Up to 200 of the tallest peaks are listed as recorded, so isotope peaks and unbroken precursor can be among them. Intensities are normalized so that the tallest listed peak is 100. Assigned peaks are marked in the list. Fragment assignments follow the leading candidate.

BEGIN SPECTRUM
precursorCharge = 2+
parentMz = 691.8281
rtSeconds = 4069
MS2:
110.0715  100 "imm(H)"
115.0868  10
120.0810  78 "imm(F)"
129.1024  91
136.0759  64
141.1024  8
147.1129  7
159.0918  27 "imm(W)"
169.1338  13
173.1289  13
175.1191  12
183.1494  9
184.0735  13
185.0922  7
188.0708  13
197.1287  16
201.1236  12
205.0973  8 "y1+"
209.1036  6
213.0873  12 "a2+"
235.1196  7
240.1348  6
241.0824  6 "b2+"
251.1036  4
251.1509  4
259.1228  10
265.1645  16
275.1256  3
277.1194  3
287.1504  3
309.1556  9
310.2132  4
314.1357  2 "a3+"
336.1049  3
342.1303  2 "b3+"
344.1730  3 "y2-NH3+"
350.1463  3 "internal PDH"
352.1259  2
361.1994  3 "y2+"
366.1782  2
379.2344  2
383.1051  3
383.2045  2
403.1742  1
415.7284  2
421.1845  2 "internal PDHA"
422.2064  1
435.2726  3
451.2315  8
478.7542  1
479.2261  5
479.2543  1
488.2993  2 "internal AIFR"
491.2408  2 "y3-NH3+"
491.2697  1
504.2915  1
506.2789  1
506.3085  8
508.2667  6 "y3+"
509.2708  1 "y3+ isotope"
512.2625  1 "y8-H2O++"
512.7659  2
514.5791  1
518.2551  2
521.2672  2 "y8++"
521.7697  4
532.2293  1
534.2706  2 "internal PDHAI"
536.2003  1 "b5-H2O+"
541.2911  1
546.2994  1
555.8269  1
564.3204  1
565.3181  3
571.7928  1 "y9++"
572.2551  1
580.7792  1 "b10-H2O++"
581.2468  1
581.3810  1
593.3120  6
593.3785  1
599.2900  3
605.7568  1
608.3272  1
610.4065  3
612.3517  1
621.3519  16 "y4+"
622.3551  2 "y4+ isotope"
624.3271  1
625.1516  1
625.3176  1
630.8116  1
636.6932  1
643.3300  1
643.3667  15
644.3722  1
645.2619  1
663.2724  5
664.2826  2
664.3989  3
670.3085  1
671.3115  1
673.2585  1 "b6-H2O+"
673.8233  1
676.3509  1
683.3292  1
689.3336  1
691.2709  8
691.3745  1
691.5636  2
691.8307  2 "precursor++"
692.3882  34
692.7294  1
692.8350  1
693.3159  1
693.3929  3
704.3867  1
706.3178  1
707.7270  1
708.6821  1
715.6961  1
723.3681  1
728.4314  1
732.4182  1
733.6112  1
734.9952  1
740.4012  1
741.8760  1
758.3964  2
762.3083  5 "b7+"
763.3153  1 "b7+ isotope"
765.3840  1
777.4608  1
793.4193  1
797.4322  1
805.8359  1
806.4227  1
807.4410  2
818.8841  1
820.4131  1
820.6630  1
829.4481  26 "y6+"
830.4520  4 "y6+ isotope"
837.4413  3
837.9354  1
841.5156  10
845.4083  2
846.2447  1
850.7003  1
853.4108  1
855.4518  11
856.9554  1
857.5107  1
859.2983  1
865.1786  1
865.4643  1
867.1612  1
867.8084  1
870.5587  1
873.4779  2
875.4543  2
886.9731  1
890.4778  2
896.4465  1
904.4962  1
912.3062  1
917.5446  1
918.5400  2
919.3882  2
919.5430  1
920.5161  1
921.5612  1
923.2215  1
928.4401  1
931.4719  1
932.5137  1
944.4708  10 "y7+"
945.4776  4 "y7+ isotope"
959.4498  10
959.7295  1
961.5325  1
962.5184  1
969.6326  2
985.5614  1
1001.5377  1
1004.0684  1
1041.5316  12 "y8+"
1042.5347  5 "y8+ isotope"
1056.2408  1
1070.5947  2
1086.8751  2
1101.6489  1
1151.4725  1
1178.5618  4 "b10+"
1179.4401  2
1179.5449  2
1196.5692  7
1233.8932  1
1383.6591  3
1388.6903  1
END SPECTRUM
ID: (pyro)-QETPDHAIFRW (prob. 0.99)
Modifications: cyclisation to pyroglutamate on the N-terminus
Monoisotopic mass: 1381.6415 Da
Error: +0.1 ppm
Matched intensity: 35%
Bond coverage: 8 of 10
Protein's organism: Homo sapiens
Order not fixed by the main ion series: Q1-E2, H6-A7

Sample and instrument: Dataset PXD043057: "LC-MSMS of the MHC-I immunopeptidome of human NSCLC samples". The biological material was derived from Homo sapiens. The sample: material: lung tumor tissue; clinical group: non-small cell lung carcinoma; extract: MHC class I immunoprecipitation (W6/32), eluted peptides. Was there a digestion step? No, the peptides were measured without protease treatment. Spectra from orbitrap.